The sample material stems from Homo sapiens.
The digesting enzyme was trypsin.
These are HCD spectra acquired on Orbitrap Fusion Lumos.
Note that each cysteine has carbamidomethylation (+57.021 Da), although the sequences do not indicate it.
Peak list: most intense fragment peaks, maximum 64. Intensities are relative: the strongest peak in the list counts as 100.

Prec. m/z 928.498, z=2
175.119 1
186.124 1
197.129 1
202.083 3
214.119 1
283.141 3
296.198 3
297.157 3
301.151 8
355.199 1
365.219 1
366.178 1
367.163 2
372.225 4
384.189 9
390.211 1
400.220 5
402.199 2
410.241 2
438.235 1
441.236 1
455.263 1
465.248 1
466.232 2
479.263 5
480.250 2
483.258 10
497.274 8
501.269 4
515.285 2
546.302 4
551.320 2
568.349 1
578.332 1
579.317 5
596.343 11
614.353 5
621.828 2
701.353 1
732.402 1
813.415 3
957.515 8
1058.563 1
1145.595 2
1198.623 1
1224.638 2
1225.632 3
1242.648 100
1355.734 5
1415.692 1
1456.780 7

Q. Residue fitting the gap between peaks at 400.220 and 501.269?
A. The spacing comes out at 101.049. That corresponds to threonine (T), residue mass 101.048.

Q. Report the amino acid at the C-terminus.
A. Arginine (R).

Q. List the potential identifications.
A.
#1 VSNVTIPSTPQSVGVNTR, probability 99%

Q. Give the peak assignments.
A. [(175.119, "y1"), (186.124, "internal-NV-CO"), (202.083, "internal-SN"), (214.119, "internal-NV"), (283.141, "b3-H2O"), (301.151, "b3"), (372.225, "a4"), (390.211, "y3"), (400.220, "b4"), (402.199, "internal-SNVT"), (479.263, "y9++"), (483.258, "b5-H2O"), (501.269, "b5"), (546.302, "y5"), (596.343, "b6-H2O"), (614.353, "b6"), (621.828, "y12++"), (732.402, "y7"), (957.515, "y9"), (1058.563, "y10"), (1145.595, "y11"), (1224.638, "y12-H2O"), (1225.632, "y12-NH3"), (1242.648, "y12"), (1355.734, "y13"), (1456.780, "y14")]